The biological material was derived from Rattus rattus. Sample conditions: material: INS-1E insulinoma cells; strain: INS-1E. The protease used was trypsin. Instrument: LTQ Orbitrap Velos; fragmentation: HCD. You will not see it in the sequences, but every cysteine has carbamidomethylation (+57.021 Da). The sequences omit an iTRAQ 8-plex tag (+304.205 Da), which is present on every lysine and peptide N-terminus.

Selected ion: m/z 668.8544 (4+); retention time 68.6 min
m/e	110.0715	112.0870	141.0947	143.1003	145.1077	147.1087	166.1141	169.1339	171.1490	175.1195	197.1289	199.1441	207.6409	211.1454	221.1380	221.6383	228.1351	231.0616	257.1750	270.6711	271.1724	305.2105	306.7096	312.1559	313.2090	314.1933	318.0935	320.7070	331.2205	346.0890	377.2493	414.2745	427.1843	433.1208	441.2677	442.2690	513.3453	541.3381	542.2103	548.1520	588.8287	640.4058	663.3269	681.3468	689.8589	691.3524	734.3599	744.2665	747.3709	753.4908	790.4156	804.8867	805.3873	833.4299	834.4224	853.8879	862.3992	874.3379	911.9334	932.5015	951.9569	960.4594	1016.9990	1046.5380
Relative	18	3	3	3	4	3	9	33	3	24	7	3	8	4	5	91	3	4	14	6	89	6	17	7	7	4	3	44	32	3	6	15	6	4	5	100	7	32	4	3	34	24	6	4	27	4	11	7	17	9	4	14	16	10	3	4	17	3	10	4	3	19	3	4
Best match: HVVLPVDDDSDLNVVASFDRR
Certainty: 99%
PTMs: only the fixed ones | Calculated monoisotopic mass: 2671.3872 Da | Error: +0.5 ppm | Intensity explained: 90% | Cleavages seen: 12 of 20 | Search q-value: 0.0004 | Source protein: Retinoblastoma-binding protein 5 (Rbbp5, A6IC52) | Position in protein: 142-162 | Neutral mass: 2671.388 Da
Labelled peaks:
mz,ion
175.1195,y1
331.2205,y2
166.1141,y2²⁺
588.8287,y10²⁺
689.8589,y12²⁺
747.3709,y13²⁺
804.8867,y14²⁺
862.3992,y15²⁺
911.9334,y16²⁺
960.4594,y17²⁺
1016.9990,y18²⁺
442.2690,b1
221.6383,b1²⁺
541.3381,b2
271.1724,b2²⁺
640.4058,b3
320.7070,b3²⁺
753.4908,b4
377.2493,b4²⁺
833.4299,b20³⁺
313.2090,y2-H2O
314.1933,y2-NH3
663.3269,y5-NH3
734.3599,y6-NH3
932.5015,y8-NH3
1046.5380,y9-NH3
681.3468,y12-NH3²⁺
853.8879,y15-NH3²⁺
951.9569,y17-NH3²⁺
414.2745,a1
513.3453,a2
169.1339,int PV-CO
171.1490,int VV-CO
197.1289,int PV
199.1441,int VV
211.1454,int LP
228.1351,int LN
231.0616,int DD
312.1559,int PVD
318.0935,int DDS
346.0890,int DDD
427.1843,int PVDD
433.1208,int DDDS
542.2103,int PVDDD
110.0715,immonium H
112.0870,immonium R-NH3
305.2105,whole tag
805.3873,y14²⁺ M+1